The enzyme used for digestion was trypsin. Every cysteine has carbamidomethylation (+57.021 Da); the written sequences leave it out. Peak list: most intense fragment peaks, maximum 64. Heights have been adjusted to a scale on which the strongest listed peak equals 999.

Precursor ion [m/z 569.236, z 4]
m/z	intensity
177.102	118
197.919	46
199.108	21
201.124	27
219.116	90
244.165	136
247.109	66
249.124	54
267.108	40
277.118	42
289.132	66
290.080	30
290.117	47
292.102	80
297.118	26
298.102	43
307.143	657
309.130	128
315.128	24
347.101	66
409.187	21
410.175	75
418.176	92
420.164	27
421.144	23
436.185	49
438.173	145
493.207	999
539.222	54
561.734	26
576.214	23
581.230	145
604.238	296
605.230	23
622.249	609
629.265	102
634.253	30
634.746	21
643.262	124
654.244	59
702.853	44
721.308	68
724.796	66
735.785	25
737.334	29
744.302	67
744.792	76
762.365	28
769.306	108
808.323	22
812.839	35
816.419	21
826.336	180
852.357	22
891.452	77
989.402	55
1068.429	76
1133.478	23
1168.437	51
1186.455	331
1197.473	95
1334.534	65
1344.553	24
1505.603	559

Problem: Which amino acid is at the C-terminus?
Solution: Lysine [K].

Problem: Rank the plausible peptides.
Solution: GNHETDDM(+15.99)NRVYGFEGECK (confident, 99%)

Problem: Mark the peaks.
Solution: 247.109 = y4++, 249.124 = internal FE-CO, 267.108 = internal HE, 277.118 = internal FE, 289.132 = y2-H2O, 290.080 = internal EC, 290.117 = y2-NH3, 292.102 = b3-NH3, 307.143 = y2, 309.130 = b3, 347.101 = internal GEC, 410.175 = a4, 418.176 = y3-H2O, 420.164 = b4-H2O, 421.144 = b4-NH3, 436.185 = y3, 438.173 = b4, 493.207 = y4, 539.222 = b5, 604.238 = y5-H2O, 605.230 = y5-NH3, 622.249 = y5, 634.253 = b11-H2O++, 634.746 = b11-NH3++, 643.262 = b11++, 654.244 = b6, 724.796 = b12++, 744.302 = b13-H2O++, 744.792 = b13-NH3++, 808.323 = y7-H2O, 826.336 = y7, 989.402 = y8, 1168.437 = b10-H2O, 1186.455 = b10, 1505.603 = b13

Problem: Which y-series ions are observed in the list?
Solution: y2, y3, y4, y5, y7 and y8.

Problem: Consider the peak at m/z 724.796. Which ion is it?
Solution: The m/z 724.796 peak is b12++, meaning the first 12 residues (GNHETDDMNRVY), charge 2+.

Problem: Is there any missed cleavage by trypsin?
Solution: 1 missed, following R10.